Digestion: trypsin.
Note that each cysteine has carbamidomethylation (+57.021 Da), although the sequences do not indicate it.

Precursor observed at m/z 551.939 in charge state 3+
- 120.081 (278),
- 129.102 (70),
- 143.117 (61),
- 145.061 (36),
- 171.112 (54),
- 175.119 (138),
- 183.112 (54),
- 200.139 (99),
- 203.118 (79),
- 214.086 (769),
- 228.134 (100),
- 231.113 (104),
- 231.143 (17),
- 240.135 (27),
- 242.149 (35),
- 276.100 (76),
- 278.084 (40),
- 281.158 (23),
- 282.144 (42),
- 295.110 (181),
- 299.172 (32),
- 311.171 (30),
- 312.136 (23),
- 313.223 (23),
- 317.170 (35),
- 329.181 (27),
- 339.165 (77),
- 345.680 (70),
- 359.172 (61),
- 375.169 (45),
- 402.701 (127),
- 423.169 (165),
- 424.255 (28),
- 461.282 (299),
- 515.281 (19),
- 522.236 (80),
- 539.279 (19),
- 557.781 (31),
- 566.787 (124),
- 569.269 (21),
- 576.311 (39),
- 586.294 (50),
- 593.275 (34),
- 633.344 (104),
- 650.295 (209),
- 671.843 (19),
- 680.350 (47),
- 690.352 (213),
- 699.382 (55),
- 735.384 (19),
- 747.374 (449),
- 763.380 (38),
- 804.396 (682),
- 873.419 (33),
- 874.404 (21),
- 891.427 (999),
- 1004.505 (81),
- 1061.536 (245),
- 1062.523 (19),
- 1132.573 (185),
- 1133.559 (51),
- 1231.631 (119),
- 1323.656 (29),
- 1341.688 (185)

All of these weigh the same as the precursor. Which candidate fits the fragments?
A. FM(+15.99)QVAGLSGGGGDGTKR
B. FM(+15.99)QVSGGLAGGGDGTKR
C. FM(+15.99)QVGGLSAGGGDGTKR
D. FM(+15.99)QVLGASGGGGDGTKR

FM(+15.99)QVAGLSGGGGDGTKR, option A. Matching b and y ions: 23 for A, 15 for B, 15 for C and 19 for D.

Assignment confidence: 99%
Peak labels:
175.119 y1
461.282 y4
231.143 y4++
576.311 y5
317.170 y6++
690.352 y7
345.680 y7++
747.374 y8
804.396 y9
402.701 y9++
891.427 y10
1004.505 y11
1061.536 y12
1132.573 y13
566.787 y13++
1231.631 y14
680.350 y15++
295.110 b2
423.169 b3
522.236 b4
593.275 b5
650.295 b6
763.380 b7
873.419 y10-H2O
874.404 y10-NH3
557.781 y13-H2O++
1341.688 y15-H2O
671.843 y15-NH3++
231.113 b2-CH4SO
359.172 b3-CH4SO
586.294 b6-CH4SO
699.382 b7-CH4SO
735.384 a7
143.117 int. VA-CO
145.061 int. SG
171.112 int. VA
200.139 int. QV-CO
228.134 int. QV
242.149 int. AGL
276.100 int. M(+15.99)Q
299.172 int. QVA
329.181 int. AGLS
375.169 int. M(+15.99)QV
120.081 immonium F